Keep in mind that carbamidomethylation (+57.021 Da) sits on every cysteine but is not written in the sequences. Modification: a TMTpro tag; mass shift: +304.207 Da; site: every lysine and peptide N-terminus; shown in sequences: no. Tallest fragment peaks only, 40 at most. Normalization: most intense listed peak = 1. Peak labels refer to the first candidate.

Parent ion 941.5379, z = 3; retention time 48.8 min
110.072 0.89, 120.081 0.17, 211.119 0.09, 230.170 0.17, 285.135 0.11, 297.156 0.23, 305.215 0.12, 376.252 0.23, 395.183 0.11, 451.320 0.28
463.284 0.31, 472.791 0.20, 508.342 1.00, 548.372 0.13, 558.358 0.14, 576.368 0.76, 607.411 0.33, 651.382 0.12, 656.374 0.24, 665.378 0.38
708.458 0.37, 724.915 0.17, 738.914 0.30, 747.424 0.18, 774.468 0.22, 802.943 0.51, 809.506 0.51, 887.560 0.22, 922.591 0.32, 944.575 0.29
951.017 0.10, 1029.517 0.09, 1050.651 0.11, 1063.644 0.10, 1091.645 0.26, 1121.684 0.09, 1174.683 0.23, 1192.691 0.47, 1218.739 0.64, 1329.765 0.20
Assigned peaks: y1 +K (451.320), y2 +G (508.342), y3 +V (607.411), y4 +T (708.458), y5 +T (809.506), y6 +L (922.591), y7 +Q (1050.651), y8 +A (1121.684), y9 +P (1218.739), b1 +A (376.252), b2 +S (463.284), b3 +L (576.368), b5 +PT (774.468), b6 +L (887.560), b7 +G (944.575), b8 +F (1091.645), b9 +T (1192.691), b10++ +H (665.378), b11++ +F (738.914), b12++ +Q (802.943), b15++ +PAQ (951.017), b3-H2O (558.358), b9-H2O (1174.683), b10-H2O++ (656.374), a3 (548.372), a8 (1063.644), internal-HF (285.135), internal-QPA (297.156), immonium H (110.072), immonium F (120.081), whole tag (305.215)
Putative IDs:
1. ASLPTLGFTHFQPAQLTTVGK (confident, 99%)
Modified residues: only the fixed ones; Chemical formula: C118[13C]14H210N28[15N]4O35; Error: -2.4 ppm; Intensity explained: 88%; Backbone bonds with an ion: 19 of 20; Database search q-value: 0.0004; Protein match: Adenylosuccinate lyase (ADSL, P30566); Species: Homo sapiens; Observed mass: 2821.592 Da; Stretches of unproven order: P4-T5

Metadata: The sample was sourced from Homo sapiens. Recorded for this sample: material: cells; health: childhood B cell precursor acute lymphoblastic leukemia; extract: soluble protein after heat treatment; fraction: 56. Cleavage enzyme: trypsin. For these measurements the instrument was Q Exactive HF and fragmentation was done by HCD.